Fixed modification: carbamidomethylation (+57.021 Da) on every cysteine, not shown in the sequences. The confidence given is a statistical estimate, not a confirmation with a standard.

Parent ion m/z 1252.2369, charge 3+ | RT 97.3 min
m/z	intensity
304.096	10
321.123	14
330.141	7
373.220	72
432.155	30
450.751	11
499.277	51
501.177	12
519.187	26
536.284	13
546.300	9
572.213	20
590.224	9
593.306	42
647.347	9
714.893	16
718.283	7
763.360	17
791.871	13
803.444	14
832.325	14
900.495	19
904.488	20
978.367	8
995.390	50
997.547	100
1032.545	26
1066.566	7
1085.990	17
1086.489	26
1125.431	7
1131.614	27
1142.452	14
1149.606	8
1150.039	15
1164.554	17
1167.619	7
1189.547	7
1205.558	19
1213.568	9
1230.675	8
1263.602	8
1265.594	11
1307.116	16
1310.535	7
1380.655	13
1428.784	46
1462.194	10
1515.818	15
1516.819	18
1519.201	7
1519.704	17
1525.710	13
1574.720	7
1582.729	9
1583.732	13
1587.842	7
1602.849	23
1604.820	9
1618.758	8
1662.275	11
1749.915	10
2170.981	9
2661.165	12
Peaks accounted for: 373.220: y3 +PTR | 536.284: y4 +Y | 593.306: y5 +G | 803.444: y7 +PI | 900.495: y8 +P | 450.751: y8²⁺ | 997.547: y9 +P | 499.277: y9²⁺ | 1164.554: y10 +S[Phospho] | 1265.594: y11 +T | 1525.710: y13 +PY | 763.360: y13²⁺ | 1582.729: y14 +G | 791.871: y14²⁺ | 2170.981: y20 | 1085.990: y20²⁺ | 1150.039: y21²⁺ +K | 1263.602: y23²⁺ +VQ | 1307.116: y24²⁺ +S | 1380.655: y25²⁺ +F | 1462.194: y26²⁺ +Y | 1519.201: y27²⁺ +N | 1618.758: y29²⁺ +AQ | 1662.275: y30²⁺ +S | 304.096: b2 +[Acetyl]-M[Oxidation]N | 432.155: b3 +Q | 519.187: b4 +S | 590.224: b5 +A | 718.283: b6 +Q | 832.325: b7 +N | 995.390: b8 +Y | 1142.452: b9 +F | 1066.566: y10-H3PO4 | 1167.619: y11-H3PO4 | 1205.558: y22-NH3²⁺ | 1574.720: y28-NH3²⁺ | 501.177: b4-H2O | 572.213: b5-H2O | 978.367: b8-NH3 | 1125.431: b9-NH3 | 330.141: int NQS | 1086.489: y20²⁺ 13C | 1519.704: y27²⁺ 13C | 1583.732: y14 13C
Best candidate: [Acetyl]-M[Oxidation]NQSAQNYFSVQKPSETSSGPYTS[Phospho]PPPIGYPTR
Probability correct: 0.70
Other contenders: [Acetyl]-M[Oxidation]NQSAQNYFSVQKPSETSSGPY[Phospho]TSPPPIGYPTR (0.25)
The site of the modification is ambiguous.
Precursor neutral mass: 3753.689 Da
Probably mixed in: KPVILADGTYATQSAASETTFSSPTVVQGSLTSGNLR [z=3] - 546.300: y5 | 647.347: y6 | 904.488: y9 | 1032.545: y10 | 1131.614: y11 | 1230.675: b12 | 1428.784: y14 | 1515.818: y15 | 1587.842: b16 | 1602.849: y16 | 1749.915: y17

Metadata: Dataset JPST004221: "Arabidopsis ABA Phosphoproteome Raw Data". This one is from Arabidopsis thaliana. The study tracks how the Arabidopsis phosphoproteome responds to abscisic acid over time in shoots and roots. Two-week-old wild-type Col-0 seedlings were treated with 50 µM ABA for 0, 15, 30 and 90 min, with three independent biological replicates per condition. The sample: strain: Col-0; genotype: wild type; material: shoot; treatment: abscisic acid (ABA); dose: 50 µM; time: 90 min; extract: phosphopeptide enrichment (HAMMOC). Digestion enzyme: trypsin. The peptide ions were fragmented by HCD; the mass spectrometer was Q Exactive.